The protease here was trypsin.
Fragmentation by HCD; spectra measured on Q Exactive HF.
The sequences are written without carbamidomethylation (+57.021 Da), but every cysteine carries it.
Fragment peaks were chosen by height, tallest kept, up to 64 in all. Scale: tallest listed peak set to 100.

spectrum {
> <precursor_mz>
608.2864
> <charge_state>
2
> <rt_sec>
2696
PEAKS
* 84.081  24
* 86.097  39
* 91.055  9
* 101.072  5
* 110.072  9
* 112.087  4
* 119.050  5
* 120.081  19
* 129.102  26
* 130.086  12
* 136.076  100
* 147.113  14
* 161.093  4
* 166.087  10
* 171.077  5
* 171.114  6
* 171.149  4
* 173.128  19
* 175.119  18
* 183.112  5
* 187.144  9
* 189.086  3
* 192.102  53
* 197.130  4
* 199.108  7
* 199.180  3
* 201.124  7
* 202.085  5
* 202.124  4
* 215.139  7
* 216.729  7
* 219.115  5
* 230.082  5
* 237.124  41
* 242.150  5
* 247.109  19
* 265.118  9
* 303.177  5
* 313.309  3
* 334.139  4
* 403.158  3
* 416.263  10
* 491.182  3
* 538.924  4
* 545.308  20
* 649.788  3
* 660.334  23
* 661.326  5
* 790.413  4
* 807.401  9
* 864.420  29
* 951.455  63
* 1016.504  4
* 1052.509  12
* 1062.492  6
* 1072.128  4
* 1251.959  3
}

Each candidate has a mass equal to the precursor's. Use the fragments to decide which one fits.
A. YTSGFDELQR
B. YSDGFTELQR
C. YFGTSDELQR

Final answer: A, YTSGFDELQR.

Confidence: 0.99
Annotation:
m/z 86.10: immonium L/I
m/z 101.07: immonium Q
m/z 112.09: immonium R-NH3
m/z 120.08: immonium F
m/z 136.08: immonium Y
m/z 161.09: internal-TS-CO
m/z 171.08: internal-TS-H2O
m/z 175.12: y1
m/z 189.09: internal-TS
m/z 237.12: a2
m/z 242.15: internal-LQ
m/z 247.11: b2-H2O
m/z 265.12: b2
m/z 303.18: y2
m/z 334.14: b3-H2O
m/z 416.26: y3
m/z 545.31: y4
m/z 660.33: y5
m/z 807.40: y6
m/z 864.42: y7
m/z 951.46: y8
m/z 1052.51: y9